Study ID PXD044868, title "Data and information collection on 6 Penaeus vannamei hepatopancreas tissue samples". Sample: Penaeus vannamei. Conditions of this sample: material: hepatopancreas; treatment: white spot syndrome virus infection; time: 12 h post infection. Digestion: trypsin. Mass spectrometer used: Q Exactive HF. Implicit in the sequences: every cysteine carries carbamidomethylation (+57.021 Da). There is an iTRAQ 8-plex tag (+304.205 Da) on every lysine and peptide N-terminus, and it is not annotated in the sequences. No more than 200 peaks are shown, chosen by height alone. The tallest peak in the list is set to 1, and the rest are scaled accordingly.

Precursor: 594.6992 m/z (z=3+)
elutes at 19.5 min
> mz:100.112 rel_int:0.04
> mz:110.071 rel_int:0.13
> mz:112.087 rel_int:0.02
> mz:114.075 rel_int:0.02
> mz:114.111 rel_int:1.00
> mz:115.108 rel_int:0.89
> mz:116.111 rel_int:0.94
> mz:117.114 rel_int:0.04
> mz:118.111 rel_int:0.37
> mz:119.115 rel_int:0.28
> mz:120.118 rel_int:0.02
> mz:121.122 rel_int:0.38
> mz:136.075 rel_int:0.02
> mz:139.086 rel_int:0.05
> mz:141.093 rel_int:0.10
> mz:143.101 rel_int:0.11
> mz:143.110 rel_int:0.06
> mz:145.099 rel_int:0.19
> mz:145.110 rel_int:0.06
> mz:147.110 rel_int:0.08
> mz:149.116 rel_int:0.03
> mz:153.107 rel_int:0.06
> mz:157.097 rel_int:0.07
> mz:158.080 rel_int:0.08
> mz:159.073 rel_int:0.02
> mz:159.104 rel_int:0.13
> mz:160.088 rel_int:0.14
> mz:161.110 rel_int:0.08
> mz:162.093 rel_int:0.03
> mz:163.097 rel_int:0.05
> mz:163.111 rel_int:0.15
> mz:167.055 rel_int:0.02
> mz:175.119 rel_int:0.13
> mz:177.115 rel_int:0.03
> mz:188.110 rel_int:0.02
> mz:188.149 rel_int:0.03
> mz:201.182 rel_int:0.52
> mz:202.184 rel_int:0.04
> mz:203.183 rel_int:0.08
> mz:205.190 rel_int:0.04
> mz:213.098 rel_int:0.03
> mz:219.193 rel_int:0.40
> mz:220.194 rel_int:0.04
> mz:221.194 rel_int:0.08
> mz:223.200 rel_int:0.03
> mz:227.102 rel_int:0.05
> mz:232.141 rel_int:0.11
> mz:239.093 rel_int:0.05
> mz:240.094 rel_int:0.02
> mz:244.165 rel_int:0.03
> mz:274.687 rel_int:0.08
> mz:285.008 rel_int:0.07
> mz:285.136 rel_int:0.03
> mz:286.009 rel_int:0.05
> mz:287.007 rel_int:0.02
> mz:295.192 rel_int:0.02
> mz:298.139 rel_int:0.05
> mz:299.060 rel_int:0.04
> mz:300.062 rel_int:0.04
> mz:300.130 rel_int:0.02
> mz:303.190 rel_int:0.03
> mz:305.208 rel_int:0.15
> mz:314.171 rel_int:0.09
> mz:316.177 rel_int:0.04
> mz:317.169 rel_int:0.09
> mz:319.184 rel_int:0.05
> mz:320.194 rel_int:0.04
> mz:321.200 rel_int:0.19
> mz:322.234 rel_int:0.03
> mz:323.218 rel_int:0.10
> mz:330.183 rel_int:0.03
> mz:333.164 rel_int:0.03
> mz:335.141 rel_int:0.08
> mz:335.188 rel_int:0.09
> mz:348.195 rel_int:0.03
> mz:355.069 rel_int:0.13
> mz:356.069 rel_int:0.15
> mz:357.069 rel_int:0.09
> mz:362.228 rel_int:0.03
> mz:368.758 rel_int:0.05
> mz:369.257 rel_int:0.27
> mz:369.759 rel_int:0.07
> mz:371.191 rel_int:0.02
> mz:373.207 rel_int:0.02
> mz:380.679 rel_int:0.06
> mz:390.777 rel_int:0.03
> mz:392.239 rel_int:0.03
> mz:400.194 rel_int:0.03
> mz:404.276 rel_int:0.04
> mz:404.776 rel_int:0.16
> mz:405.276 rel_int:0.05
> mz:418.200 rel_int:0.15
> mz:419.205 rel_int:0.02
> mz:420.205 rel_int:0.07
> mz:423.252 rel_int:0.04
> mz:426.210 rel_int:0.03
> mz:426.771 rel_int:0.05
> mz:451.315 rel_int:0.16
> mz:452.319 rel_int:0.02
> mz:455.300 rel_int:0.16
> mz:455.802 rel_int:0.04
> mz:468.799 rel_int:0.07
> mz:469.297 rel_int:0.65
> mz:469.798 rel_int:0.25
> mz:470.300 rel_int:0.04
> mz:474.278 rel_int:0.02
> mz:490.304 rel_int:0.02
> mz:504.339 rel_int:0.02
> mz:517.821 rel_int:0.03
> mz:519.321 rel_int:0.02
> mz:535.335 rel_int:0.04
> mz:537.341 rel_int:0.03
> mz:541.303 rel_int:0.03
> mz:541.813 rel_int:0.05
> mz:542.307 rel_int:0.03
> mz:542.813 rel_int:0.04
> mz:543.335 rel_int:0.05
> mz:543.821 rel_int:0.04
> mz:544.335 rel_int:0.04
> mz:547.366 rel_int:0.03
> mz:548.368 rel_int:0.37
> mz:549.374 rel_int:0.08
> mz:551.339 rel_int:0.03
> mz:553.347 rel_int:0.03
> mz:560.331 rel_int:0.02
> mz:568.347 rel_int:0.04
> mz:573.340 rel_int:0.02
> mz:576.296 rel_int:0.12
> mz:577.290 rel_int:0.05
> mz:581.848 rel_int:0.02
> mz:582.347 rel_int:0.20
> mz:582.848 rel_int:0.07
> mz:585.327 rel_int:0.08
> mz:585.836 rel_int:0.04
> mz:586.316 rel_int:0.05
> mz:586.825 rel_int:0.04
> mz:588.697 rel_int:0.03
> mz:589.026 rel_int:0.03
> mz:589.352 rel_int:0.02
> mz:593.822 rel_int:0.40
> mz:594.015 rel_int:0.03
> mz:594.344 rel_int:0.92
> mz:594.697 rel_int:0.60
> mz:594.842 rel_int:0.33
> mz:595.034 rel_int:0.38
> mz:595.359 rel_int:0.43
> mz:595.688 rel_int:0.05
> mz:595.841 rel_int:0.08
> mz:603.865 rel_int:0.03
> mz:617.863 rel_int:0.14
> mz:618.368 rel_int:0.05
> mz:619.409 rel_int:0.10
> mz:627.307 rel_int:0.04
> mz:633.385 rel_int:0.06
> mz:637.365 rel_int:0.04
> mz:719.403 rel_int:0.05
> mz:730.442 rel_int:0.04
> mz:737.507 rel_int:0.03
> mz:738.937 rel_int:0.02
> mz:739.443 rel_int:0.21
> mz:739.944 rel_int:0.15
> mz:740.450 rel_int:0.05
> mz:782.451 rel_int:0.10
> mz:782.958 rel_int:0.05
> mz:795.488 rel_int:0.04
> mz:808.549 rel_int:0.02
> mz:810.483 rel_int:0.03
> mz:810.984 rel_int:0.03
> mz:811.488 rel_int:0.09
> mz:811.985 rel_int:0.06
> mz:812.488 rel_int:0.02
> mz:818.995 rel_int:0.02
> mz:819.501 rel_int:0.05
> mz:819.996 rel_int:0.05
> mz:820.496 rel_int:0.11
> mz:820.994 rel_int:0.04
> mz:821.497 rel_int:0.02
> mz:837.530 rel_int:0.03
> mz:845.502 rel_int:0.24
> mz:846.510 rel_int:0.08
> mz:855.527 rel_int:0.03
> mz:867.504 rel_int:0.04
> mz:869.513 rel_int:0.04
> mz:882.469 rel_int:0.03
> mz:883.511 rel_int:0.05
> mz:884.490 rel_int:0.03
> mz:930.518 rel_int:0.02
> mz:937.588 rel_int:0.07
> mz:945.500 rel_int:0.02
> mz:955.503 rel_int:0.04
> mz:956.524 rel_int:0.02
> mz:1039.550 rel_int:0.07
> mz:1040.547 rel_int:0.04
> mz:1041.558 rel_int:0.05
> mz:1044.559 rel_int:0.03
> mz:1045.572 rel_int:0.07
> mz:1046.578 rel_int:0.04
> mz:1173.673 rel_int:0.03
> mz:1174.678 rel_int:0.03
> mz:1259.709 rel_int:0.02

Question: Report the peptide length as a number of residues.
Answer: It has 8 residues.

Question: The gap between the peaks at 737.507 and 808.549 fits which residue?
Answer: The two peaks differ by 71.042; this matches alanine (A), residue mass 71.037.

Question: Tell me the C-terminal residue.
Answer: It is lysine (K).

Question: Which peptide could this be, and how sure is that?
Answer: KAEPEAPK - high

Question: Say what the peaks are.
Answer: 451.32 (y1 +K); 548.37 (y2 +P); 274.69 (y2++); 619.41 (y3 +A); 845.50 (y5 +PE); 423.25 (y5++); 1045.57 (y7 +AE); 737.51 (b1 +K); 369.26 (b1++); 808.55 (b2 +A); 404.78 (b2++); 937.59 (b3 +E); 469.30 (b3++); 517.82 (b4++ +P); 582.35 (b5++ +E); 617.86 (b6++ +A); 730.44 (y4-H2O); 956.52 (y6-H2O); 573.34 (b5-H2O++); 588.70 (parent-H2O+++); 594.70 (parent+++); 298.14 (internal AEP); 305.21 (tag ion); 114.11 (reporter ion); 115.11 (reporter ion); 116.11 (reporter ion); 117.11 (reporter ion); 118.11 (reporter ion); 119.12 (reporter ion); 120.12 (reporter ion); 121.12 (reporter ion); 369.76 (b1++ M+1); 405.28 (b2++ M+1); 452.32 (y1 M+1); 469.80 (b3++ M+1); 470.30 (b3++ M+2); 549.37 (y2 M+1); 582.85 (b5++ M+1); 589.03 (parent-H2O+++ M+1); 595.03 (parent+++ M+1); 618.37 (b6++ M+1); 846.51 (y5 M+1); 1046.58 (y7 M+1)

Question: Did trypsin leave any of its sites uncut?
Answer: missed=1; after K1.

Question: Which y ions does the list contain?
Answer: y1, y2, y3, y5 and y7.

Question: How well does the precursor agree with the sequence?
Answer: m/z (calc) = 594.7011; error = -3.2 ppm.